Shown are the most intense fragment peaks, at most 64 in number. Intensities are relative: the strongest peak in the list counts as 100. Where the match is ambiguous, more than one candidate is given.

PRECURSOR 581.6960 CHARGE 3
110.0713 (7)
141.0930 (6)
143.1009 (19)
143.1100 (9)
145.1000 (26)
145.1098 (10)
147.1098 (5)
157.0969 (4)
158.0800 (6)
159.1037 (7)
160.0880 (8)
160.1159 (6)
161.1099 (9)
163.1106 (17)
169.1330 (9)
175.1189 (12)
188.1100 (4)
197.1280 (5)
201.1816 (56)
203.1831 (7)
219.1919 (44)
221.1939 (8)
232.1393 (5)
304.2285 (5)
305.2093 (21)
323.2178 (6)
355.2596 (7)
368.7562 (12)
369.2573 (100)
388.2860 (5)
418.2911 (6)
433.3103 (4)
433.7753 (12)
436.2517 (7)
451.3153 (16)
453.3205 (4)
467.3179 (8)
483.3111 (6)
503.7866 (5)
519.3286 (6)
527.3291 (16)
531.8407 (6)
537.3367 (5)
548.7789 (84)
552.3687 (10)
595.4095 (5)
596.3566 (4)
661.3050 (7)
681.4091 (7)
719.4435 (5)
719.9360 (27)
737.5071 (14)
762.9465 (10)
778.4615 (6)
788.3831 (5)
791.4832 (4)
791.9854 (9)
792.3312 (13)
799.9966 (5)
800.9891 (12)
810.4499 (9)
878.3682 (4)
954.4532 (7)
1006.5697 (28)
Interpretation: [+304.2054]-K[+304.2054]PVEETK[+304.2054] (prob. 90%)
Mods: an iTRAQ 8-plex tag on the N-terminus, an iTRAQ 8-plex tag on K1 and an iTRAQ 8-plex tag on K7
Matched intensity: 28%
Bond coverage: 5 of 6
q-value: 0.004
Taxon: Penaeus vannamei
Measured neutral mass: 1742.066 Da
Annotated peaks: y1 at 451.3153, y2 at 552.3687, y3 at 681.4091, y4 at 810.4499, y6 at 1006.5697, y6^2 at 503.7866, b1 at 737.5071, b1^2 at 369.2573, b3^2 at 467.3179, b4^2 at 531.8407, b5^2 at 596.3566, whole tag at 305.2093

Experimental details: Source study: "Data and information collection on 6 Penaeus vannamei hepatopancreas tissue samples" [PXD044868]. This sample is of Penaeus vannamei origin. The enzyme used for digestion was trypsin. Source instrument: Q Exactive HF.